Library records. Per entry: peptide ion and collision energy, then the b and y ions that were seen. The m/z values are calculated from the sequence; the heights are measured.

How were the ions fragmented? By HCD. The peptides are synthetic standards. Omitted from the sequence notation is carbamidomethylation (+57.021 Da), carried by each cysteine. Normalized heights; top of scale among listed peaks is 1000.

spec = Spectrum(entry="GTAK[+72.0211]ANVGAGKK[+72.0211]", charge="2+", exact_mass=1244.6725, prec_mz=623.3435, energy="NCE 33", mzs=[159.076, 219.134, 230.114, 347.229, 373.214, 386.203, 404.250, 430.230, 475.287, 501.267, 508.790, 532.309, 544.309, 615.310, 631.377, 714.378, 745.420, 771.400, 816.457, 842.437, 899.458, 1016.573, 1027.553, 1087.611], intensities=[78, 7, 19, 90, 18, 97, 216, 66, 118, 25, 71, 594, 23, 14, 244, 20, 489, 5, 1000, 3, 4, 255, 14, 128], ann=["b2", "y1", "b3", "y2", "y7^2+", "b8^2+", "y3", "b4", "y4", "b5", "y9^2+", "y5", "y10^2+", "b6", "y6", "b7", "y7", "b8", "y8", "b9", "b10", "y9", "b11", "y10"])

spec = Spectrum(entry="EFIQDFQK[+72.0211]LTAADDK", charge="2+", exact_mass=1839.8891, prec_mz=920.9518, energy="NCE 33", mzs=[147.113, 262.140, 277.118, 377.167, 390.202, 448.204, 518.261, 519.241, 611.311, 620.289, 633.288, 733.373, 790.386, 933.489, 1061.547, 1108.531, 1208.616, 1323.643, 1451.701], intensities=[390, 496, 1000, 298, 98, 495, 57, 464, 48, 941, 78, 563, 117, 482, 190, 80, 316, 478, 229], ann=["y1", "y2", "b2", "y3", "b3", "y4", "b4", "y5", "b9^2+", "y6", "b5", "y7", "b13^2+", "y8", "y9", "b8", "y10", "y11", "y12"])

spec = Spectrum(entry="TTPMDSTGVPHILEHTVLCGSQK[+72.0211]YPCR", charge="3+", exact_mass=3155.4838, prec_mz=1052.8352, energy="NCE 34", mzs=[175.119, 203.103, 740.361, 1045.506, 1067.494, 1183.591, 1363.655, 1477.702, 1491.693], intensities=[855, 418, 172, 289, 288, 156, 1000, 195, 165], ann=["y1", "b2", "b14^2+", "b19^2+", "y8", "y19^2+", "y23^2+", "y25^2+", "b26^2+"])

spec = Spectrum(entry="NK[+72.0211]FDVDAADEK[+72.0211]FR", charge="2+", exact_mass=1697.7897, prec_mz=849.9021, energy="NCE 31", mzs=[175.119, 315.166, 322.187, 462.235, 522.303, 577.262, 651.346, 676.330, 766.373, 791.357, 837.410, 862.394, 908.447, 1023.474, 1122.543, 1237.570, 1384.638, 1584.754], intensities=[354, 1000, 81, 229, 42, 97, 197, 81, 61, 12, 79, 4, 196, 285, 215, 408, 380, 4], ann=["y1", "b2", "y2", "b3", "y3", "b4", "y4", "b5", "y5", "b6", "y6", "b7", "y7", "y8", "y9", "y10", "y11", "y12"])

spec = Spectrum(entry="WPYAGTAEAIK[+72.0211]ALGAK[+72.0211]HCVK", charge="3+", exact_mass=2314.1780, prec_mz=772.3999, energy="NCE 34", mzs=[147.113, 284.139, 447.203, 543.271, 814.424, 871.445, 947.426], intensities=[1000, 242, 297, 175, 387, 548, 297], ann=["y1", "b2", "b3", "y4", "y6", "y7", "b9"])

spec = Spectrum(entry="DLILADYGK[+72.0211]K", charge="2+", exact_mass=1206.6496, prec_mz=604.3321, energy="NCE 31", mzs=[147.113, 229.118, 342.202, 347.229, 404.250, 455.286, 490.277, 531.279, 567.314, 682.341, 753.378, 861.435, 866.462, 979.546, 1061.551], intensities=[183, 1000, 331, 133, 152, 51, 23, 6, 383, 274, 650, 3, 726, 146, 10], ann=["y1", "b2", "b3", "y2", "y3", "b4", "y8^2+", "b9^2+", "y4", "y5", "y6", "b8", "y7", "y8", "b9"])

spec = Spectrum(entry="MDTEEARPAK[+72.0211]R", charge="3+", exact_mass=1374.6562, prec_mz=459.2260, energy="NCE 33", mzs=[175.119, 247.075, 272.166, 348.122, 350.217, 375.235, 385.735, 446.272, 450.257, 514.778, 543.325, 565.302, 622.815], intensities=[149, 108, 13, 10, 19, 9, 274, 11, 169, 148, 221, 730, 1000], ann=["y1", "b2", "y4^2+", "b3", "y5^2+", "y2", "y6^2+", "y3", "y7^2+", "y8^2+", "y4", "y9^2+", "y10^2+"])

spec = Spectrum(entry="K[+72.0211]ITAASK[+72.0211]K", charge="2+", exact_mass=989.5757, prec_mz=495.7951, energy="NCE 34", mzs=[147.113, 314.207, 347.229, 415.255, 434.261, 486.292, 505.298, 557.329, 576.335, 644.361, 677.383, 790.467, 844.477], intensities=[97, 128, 162, 84, 192, 17, 187, 9, 168, 7, 1000, 135, 7], ann=["y1", "b2", "y2", "b3", "y3", "b4", "y4", "b5", "y5", "b6", "y6", "y7", "b7"])